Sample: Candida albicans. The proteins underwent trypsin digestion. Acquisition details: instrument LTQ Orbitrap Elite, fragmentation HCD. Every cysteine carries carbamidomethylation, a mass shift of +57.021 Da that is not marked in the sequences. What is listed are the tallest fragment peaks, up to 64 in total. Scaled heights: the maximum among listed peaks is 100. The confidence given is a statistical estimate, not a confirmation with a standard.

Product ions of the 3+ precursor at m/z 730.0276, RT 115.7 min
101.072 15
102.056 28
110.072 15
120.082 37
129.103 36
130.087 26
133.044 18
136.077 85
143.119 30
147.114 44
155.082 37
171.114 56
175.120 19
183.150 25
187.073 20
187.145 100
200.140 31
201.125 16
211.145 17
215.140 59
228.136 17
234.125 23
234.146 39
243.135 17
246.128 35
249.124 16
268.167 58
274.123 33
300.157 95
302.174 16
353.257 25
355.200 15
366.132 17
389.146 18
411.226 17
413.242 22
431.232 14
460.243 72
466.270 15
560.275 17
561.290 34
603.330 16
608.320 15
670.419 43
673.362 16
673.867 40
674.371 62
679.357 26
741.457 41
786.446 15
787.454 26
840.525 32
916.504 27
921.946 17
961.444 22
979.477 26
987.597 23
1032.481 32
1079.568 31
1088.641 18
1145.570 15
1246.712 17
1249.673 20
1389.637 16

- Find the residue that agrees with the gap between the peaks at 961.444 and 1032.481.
  Difference 71.037, in line with alanine (A) (residue mass 71.037).

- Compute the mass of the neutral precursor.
  First m/z − 1.00728, then × 3: 2187.061 Da.

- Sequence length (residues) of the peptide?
  19 residues in total.

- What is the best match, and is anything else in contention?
  1. IGELLCLDELADDQHGYVK: secure

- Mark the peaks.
  101.07 [Q immonium] | 102.06 [E immonium] | 110.07 [H immonium] | 129.10 [y1-H2O] | 130.09 [y1-NH3] | 133.04 [C(cam) immonium] | 136.08 [Y immonium] | 143.12 [a2] | 147.11 [y1] | 171.11 [b2] | 300.16 [b3] | 413.24 [b4] | 466.27 [y4] | 603.33 [y5] | 961.44 [y8] | 1032.48 [y9] | 1145.57 [y10] | 1389.64 [y12]
Looks chimeric with: LPGLYEIITPESK [z=2] - 211.15 [b2] | 234.15 [y2] | 268.17 [b3] | 460.24 [y4] | 561.29 [y5] | 673.36 [b6] | 786.45 [b7] | 916.50 [y8] | 1079.57 [y9] | 1249.67 [y11]